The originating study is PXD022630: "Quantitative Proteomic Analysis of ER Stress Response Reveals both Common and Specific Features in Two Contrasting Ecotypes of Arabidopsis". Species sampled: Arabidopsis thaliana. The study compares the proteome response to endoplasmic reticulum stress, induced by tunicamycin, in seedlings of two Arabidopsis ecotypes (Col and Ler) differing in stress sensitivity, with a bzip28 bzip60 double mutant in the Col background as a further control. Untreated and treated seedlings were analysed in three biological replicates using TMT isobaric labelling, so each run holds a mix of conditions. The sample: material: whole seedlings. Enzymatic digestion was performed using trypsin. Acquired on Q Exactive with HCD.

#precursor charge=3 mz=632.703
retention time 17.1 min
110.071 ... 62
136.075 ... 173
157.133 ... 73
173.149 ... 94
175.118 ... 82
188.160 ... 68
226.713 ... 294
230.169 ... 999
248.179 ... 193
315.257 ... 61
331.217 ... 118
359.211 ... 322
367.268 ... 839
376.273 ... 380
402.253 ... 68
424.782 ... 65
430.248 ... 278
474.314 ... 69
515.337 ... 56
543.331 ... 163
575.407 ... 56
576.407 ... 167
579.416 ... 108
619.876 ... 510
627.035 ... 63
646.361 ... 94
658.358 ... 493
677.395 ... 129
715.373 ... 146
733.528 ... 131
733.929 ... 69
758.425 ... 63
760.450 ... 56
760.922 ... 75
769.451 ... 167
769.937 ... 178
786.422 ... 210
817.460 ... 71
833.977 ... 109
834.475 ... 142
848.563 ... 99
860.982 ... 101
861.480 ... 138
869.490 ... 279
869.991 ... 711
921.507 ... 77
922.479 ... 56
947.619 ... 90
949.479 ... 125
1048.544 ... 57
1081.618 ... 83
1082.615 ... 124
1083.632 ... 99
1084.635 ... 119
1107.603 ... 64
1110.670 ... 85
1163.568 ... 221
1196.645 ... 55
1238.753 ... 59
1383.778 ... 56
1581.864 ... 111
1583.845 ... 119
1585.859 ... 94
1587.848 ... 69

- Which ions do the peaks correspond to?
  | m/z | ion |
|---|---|
| 376.273 | y1 +K[TMT6plex] |
| 733.528 | y2 +K[TMT6plex] |
| 367.268 | y2^2 |
| 848.563 | y3 +D |
| 424.782 | y3^2 |
| 947.619 | y4 +V |
| 474.314 | y4^2 |
| 1110.670 | y5 +Y |
| 1238.753 | y7 +GA |
| 619.876 | y7^2 |
| 677.395 | y8^2 +D |
| 733.929 | y9^2 +I |
| 769.451 | y10^2 +A |
| 359.211 | b1 +[TMT6plex]-E |
| 430.248 | b2 +A |
| 543.331 | b3 +I |
| 658.358 | b4 +D |
| 715.373 | b5 +G |
| 786.422 | b6 +A |
| 949.479 | b7 +Y |
| 1048.544 | b8 +V |
| 1163.568 | b9 +D |
| 760.922 | b10^2 +K[TMT6plex] |
| 760.450 | y10-H2O^2 |
| 331.217 | a1 |
| 402.253 | a2 |
| 515.337 | a3 |
| 758.425 | a6 |
| 627.035 | parent-NH3^3 |
| 136.075 | Imm-Y |
| 230.169 | tag ion |

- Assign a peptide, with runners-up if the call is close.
  [TMT6plex]-EAIDGAYVDK[TMT6plex]K[TMT6plex] - 0.99

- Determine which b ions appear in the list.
  b1, b2, b3, b4, b5, b6, b7, b8, b9 and b10.

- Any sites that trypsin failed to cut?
  Count: 1. Location: after K10.

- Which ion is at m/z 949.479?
  The ion b7 accounts for m/z 949.479: the first 7 residues (EAIDGAY), charge 1+.